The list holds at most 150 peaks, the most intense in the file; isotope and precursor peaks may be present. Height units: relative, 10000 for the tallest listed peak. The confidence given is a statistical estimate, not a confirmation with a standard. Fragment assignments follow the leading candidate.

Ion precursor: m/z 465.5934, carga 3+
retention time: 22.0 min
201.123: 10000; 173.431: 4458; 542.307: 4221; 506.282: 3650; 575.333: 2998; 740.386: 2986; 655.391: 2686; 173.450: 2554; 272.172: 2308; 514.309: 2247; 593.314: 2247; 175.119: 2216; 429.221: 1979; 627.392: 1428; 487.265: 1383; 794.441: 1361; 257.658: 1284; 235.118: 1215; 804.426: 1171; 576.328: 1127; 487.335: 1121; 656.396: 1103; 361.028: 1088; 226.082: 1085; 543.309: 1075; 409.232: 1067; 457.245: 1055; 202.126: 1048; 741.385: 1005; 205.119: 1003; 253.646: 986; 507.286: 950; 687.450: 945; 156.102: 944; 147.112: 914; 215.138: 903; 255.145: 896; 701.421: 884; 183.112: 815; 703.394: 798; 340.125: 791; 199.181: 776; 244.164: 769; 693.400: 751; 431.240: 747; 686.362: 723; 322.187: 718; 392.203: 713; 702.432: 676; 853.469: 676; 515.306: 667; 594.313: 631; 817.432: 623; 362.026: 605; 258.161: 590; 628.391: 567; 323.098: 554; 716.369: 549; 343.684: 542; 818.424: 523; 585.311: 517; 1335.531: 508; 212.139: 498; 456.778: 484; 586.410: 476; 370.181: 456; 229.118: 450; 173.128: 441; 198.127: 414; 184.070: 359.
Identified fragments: 542.307 (b5); 506.282 (y4); 740.386 (y6); 655.391 (b6); 272.172 (y2); 514.309 (a5); 593.314 (y5); 175.119 (y1); 429.221 (b4); 627.392 (a6); 656.396 (b6 isotope); 543.309 (b5 isotope); 409.232 (y3); 741.385 (y6 isotope); 205.119 (y3++); 253.646 (y4++); 507.286 (y4 isotope); 255.145 (y2-NH3); 392.203 (y3-NH3); 853.469 (y7); 594.313 (y5 isotope); 628.391 (a6 isotope)
Rank 1: TRNGIIFSPHPR (confidence 0.99)
Mods: none | Elemental formula: C62H99N21O16 | Monoisotopic mass: 1393.7579 Da | Mass error: +0.4 ppm | Share of listed intensity explained: 40% | Backbone bonds with an ion: 8 of 11 | Observed mass: 1393.758 Da | Residues the ladder does not order: T1-G4

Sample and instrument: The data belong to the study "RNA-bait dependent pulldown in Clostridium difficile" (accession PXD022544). Origin (species): Clostridioides difficile 630. Sample details: strain: 630; material: cell lysate; extract: RNA-bait pull-down eluate (streptavidin beads). Digestion protease: trypsin. Which instrument and fragmentation? Orbitrap Fusion and HCD.